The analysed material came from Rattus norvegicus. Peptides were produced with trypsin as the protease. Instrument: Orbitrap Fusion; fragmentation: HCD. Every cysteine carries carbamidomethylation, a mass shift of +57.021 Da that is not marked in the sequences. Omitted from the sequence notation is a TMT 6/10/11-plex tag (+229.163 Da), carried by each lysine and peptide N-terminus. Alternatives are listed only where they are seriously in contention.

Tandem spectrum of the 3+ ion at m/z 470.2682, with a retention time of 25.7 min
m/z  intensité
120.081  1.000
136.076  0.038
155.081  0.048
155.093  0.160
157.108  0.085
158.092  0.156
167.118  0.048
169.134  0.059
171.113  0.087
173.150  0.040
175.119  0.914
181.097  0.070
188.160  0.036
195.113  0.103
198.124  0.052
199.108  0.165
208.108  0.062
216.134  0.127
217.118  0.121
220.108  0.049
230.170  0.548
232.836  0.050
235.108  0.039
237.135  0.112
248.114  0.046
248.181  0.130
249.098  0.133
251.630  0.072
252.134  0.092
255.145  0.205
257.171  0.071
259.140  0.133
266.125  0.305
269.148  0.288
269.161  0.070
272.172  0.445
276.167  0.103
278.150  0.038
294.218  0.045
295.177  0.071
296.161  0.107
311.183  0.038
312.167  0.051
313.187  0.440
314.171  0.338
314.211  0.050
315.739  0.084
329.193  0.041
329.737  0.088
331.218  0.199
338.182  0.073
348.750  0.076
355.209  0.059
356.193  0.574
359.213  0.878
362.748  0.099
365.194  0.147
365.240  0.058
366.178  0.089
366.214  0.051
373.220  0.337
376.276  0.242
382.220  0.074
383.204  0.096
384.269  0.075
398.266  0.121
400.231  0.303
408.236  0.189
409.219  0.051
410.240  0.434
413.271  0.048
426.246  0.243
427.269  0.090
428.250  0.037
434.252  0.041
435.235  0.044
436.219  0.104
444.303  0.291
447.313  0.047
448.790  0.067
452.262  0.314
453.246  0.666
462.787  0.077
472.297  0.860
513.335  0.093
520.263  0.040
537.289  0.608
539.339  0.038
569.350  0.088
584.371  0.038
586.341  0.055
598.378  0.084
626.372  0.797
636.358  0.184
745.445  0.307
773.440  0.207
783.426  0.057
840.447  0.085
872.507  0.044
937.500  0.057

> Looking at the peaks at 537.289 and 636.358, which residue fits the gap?
Gap 99.069: valine (V), residue mass 99.068.

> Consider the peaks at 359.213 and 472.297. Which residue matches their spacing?
It works out to 113.084, which fits leucine or isoleucine (L/I) (residue mass 113.084).

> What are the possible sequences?
EIPGFVHQPR (0.99)

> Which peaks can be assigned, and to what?
120.081 is Imm-F | 155.081 is internal PG | 157.108 is y1-H2O | 158.092 is y1-NH3 | 175.119 is y1 | 230.170 is cleaved tag | 237.135 is internal VH | 255.145 is y2-NH3 | 266.125 is internal HQ | 269.148 is y4++ | 272.172 is y2 | 331.218 is a1 | 359.213 is b1 | 365.194 is internal VHQ | 382.220 is y3-H2O | 383.204 is y3-NH3 | 400.231 is y3 | 444.303 is a2 | 472.297 is b2 | 520.263 is y4-NH3 | 537.289 is y4 | 569.350 is b3 | 598.378 is a4 | 626.372 is b4 | 636.358 is y5 | 745.445 is a5 | 773.440 is b5 | 783.426 is y6 | 840.447 is y7 | 872.507 is b6 | 937.500 is y8

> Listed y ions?
y1, y2, y3, y4, y5, y6, y7 and y8.

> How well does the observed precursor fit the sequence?
The theoretical m/z is 470.2681, which gives an error of +0.1 ppm.

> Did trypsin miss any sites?
None present.